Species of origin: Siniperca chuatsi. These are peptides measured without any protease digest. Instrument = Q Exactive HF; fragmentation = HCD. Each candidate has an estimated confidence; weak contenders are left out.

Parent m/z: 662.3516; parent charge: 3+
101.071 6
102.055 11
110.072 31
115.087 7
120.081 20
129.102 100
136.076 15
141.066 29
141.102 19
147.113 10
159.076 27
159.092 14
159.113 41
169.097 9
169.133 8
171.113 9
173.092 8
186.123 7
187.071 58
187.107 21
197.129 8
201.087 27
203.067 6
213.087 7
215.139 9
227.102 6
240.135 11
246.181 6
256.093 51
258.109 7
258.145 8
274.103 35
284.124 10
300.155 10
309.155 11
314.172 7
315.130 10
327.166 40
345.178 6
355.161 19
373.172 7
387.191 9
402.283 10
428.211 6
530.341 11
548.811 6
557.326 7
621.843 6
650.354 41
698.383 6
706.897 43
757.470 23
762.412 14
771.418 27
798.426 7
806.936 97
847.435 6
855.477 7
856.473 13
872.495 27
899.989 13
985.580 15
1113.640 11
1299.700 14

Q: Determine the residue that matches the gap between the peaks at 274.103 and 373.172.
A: Observed difference: 99.069. Matching residue: valine (V). Residue mass: 99.068.

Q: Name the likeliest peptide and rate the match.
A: ADSVAELGEQIDNLQRVK 99%

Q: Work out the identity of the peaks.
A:
  129.102 y1-H2O
  806.936 y14(2+)
  187.071 b2
  256.093 b3-H2O
  706.897 y12(2+)
  650.354 y11(2+)
  159.113 SV-CO internal
  274.103 b3
  159.076 a2
  201.087 AE internal
  872.495 y7
  771.418 y13(2+)
  757.470 y6
  187.107 SV internal
  355.161 b4-H2O
  985.580 y8
  762.412 y13-H2O(2+)
  1299.700 y11
  856.473 y15(2+)
  899.989 y16(2+)
  1113.640 y9
  102.055 immonium E
  240.135 SVA-H2O internal
  530.341 y4
  300.155 VAE internal
  315.130 GEQ internal
  402.283 y3
  147.113 y1
  169.097 SV-H2O internal
  171.113 VA internal
  173.092 AE-CO internal
  258.145 SVA internal
  798.426 y14-NH3(2+)
  373.172 b4
  314.172 AEL internal
  258.109 EQ internal
  557.326 y9(2+)
  345.178 a4
  698.383 y12-NH3(2+)
  621.843 y10(2+)
  101.071 immonium Q
  548.811 y9-NH3(2+)
  203.067 DS internal
  246.181 y2

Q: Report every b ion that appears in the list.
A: b2, b3 and b4.

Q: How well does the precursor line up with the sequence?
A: Using the theoretical m/z of 662.3481, one obtains an error of +5.3 ppm.

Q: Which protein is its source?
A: Fast skeletal muscle myosin heavy chain isoform 2 (G0YU49), residues 1200 to 1217; the same sequence is also encoded elsewhere (other genes: 3).